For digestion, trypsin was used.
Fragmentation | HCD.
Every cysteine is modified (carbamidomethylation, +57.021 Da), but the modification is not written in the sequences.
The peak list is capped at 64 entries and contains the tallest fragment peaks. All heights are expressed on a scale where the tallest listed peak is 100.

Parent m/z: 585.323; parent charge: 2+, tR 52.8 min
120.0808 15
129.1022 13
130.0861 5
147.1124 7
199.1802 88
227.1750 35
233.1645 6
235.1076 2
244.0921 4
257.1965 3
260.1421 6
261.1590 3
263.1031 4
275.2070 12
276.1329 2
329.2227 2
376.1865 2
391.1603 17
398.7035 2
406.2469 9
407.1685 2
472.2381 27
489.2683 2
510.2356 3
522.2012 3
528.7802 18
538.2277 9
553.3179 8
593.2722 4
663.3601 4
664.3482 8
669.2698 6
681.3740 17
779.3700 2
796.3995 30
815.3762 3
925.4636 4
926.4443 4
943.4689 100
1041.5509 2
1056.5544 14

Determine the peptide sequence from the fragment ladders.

The 2+ precursor ion, m/z 585.323, has neutral mass 1168.631 Da.

y ladder from the C-terminus, baseline water + proton = 19.018:
y1 147.1124: +128.0946 = K
y2 275.2070: +128.0946 = K
y3 406.2469: +131.0399 = M
y4 553.3179: +147.0710 = F
y5 681.3740: +128.0561 = Q
y6 796.3995: +115.0255 = D
y7 943.4689: +147.0694 = F
y8 1056.5544: +113.0855 = L/I
The whole peptide (MH+) lies 113.08 above the last y ion, matching L/I

Start at 1.007 (a proton) and follow the b series from the N-terminus:
b2 227.1750: +226.1677 = a gap consistent with L/I + L/I
b4 489.2683: +262.0933 = a gap that could be D + F, or M + M

Matched peptide: LLFDQFMKK. Calculated mass: 1168.631 Da. The mass differences alone cannot distinguish L from I.

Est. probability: 99%
Peak annotations: 120.0808: imm F | 129.1022: y1-H2O | 130.0861: y1-NH3 | 147.1124: y1 | 199.1802: a2 | 227.1750: b2 | 233.1645: internal-LF-CO | 235.1076: internal-FD-CO | 244.0921: internal-DQ | 257.1965: y2-H2O | 260.1421: internal-MK | 261.1590: internal-LF | 263.1031: internal-FD | 275.2070: y2 | 276.1329: internal-QF | 376.1865: internal-LFD | 391.1603: internal-FDQ | 398.7035: y6²⁺ | 406.2469: y3 | 472.2381: y7²⁺ | 489.2683: b4 | 522.2012: internal-DQFM | 528.7802: y8²⁺ | 538.2277: internal-FDQF | 553.3179: y4 | 664.3482: y5-NH3 | 681.3740: y5 | 779.3700: y6-NH3 | 796.3995: y6 | 925.4636: y7-H2O | 926.4443: y7-NH3 | 943.4689: y7 | 1056.5544: y8